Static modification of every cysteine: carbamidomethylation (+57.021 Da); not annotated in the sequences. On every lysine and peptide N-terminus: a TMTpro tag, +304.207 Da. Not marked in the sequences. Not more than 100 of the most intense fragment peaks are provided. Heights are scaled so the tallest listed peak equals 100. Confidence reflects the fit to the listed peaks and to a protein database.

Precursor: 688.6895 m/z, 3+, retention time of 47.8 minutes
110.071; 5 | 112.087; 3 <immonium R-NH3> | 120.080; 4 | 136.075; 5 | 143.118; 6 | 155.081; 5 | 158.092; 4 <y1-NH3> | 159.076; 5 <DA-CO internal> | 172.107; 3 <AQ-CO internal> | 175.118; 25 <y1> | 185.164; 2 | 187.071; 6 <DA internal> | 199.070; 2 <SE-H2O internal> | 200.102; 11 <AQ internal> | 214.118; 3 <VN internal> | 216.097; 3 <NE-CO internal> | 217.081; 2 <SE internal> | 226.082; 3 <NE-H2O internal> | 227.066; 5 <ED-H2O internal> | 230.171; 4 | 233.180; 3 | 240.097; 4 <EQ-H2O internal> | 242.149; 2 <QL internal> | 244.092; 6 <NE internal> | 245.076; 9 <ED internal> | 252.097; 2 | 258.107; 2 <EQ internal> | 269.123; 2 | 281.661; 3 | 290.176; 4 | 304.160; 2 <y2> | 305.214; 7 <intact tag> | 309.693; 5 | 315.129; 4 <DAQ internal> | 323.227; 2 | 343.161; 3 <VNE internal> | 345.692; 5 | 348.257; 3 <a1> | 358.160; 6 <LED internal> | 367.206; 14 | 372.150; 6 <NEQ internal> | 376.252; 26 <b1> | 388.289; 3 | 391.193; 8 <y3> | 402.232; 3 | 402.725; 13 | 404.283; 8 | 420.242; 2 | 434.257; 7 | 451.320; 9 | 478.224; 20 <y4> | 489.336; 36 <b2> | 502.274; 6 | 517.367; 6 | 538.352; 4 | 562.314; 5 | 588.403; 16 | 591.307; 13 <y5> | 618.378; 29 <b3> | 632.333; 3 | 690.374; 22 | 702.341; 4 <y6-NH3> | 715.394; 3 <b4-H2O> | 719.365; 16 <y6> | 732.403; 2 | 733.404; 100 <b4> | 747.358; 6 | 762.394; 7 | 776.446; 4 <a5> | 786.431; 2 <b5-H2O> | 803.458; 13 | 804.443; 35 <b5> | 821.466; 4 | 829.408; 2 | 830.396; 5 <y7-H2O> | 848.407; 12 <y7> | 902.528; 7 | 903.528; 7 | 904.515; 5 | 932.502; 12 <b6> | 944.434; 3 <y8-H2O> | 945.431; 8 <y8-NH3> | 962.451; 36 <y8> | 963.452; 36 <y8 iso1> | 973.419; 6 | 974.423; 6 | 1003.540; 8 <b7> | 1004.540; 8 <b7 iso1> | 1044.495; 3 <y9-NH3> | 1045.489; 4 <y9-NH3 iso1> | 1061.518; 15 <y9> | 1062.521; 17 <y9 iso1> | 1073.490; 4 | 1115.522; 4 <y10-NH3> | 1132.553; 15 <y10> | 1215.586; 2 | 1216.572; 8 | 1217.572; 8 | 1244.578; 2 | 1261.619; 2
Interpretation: ALEDAQAVNEQLSSER
ID confidence: 99%
PTMs: only the fixed ones; Theoretical neutral mass: 2063.0456 Da; Mass error: +0.5 ppm; Measured neutral mass: 2063.047 Da; Order taken from the database: none

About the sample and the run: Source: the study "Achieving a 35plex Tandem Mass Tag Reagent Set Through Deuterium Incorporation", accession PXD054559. The sample derives from Homo sapiens. Sample conditions: material: cells. Digestion: trypsin. The fragments were produced by HCD.